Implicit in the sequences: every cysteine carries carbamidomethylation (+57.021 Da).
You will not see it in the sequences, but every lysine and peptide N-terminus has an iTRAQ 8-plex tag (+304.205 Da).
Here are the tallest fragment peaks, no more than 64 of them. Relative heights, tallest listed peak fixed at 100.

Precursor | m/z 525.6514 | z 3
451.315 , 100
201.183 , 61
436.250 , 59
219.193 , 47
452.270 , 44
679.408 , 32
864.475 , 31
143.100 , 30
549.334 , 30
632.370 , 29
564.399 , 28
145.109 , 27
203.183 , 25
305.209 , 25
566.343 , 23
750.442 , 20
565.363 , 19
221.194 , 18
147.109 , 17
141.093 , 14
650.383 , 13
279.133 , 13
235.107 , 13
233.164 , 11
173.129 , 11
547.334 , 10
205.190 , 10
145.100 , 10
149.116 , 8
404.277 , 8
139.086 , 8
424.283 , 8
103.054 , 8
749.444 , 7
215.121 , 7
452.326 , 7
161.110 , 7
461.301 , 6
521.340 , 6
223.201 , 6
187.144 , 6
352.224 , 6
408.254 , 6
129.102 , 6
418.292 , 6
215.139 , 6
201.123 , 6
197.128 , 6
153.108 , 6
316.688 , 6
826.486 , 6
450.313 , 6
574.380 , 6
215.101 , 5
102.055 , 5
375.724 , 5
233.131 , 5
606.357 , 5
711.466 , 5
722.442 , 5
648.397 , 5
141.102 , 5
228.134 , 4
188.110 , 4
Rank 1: MLTVDFLK
Estimated probability: 99%
Mods: only the fixed ones; Backbone bonds with an ion: 7 of 7; Protein match: Uncharacterized protein (MAE_52610, B0JY45); Organism: Microcystis aeruginosa; Specificity: one end was not made by the enzyme; Residues whose order the peaks leave open: none
Fragment annotation: 305.21 [cleaved tag], 408.25 [a1], 436.25 [b1], 451.32 [y1], 521.34 [a2], 549.33 [b2], 564.40 [y2], 632.37 [b3-H2O], 650.38 [b3], 711.47 [y3], 749.44 [b4], 826.49 [y4], 864.48 [b5]

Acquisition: The material is from Microcystis aeruginosa. Conditions of this sample: strain: FACHB-905; material: cells; medium: BG-11 with varied phosphorus; time: 7 days; mixed conditions: phosphorus 5.4 mg/L (2 replicates), 0.054 mg/L (3 replicates), 0 mg/L (3 replicates); fraction: SCX fraction 6. The peptides result from digestion with trypsin. MS/MS on Q Exactive HF, fragmentation by HCD.